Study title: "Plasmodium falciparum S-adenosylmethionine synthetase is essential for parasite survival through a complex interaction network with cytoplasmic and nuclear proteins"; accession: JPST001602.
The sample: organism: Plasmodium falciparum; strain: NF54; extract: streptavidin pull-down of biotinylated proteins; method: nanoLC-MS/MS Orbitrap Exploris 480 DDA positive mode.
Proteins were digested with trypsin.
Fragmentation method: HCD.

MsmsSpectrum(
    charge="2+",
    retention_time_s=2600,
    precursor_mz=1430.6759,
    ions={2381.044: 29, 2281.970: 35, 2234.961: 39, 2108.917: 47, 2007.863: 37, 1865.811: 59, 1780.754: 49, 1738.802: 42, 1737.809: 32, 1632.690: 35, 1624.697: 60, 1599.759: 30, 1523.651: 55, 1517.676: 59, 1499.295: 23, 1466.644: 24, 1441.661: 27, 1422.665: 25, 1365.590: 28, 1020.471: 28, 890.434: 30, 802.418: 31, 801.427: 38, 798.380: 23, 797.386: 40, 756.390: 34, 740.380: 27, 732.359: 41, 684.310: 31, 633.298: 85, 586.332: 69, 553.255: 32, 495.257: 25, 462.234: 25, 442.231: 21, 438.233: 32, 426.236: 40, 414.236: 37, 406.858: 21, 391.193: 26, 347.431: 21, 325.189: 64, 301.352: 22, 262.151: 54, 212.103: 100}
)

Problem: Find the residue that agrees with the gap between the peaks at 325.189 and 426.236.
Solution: Taking the difference yields 101.047, in agreement with threonine (T), residue mass 101.048.

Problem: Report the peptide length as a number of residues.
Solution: 24 residues in total.

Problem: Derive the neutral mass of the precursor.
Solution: The m/z less the proton mass (1.00728), all multiplied by 2, is 2859.337 Da.

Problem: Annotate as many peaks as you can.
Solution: 212.103 b2, 325.189 b3, 426.236 b4, 438.233 y3, 495.257 b5-H2O, 553.255 y4, 684.310 y5, 740.380 b7, 797.386 y6, 1517.676 y12, 1632.690 y13, 2007.863 y16, 2234.961 y18

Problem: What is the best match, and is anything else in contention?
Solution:
* PNITSINLDLFDANYEQDLMDYQK: 99%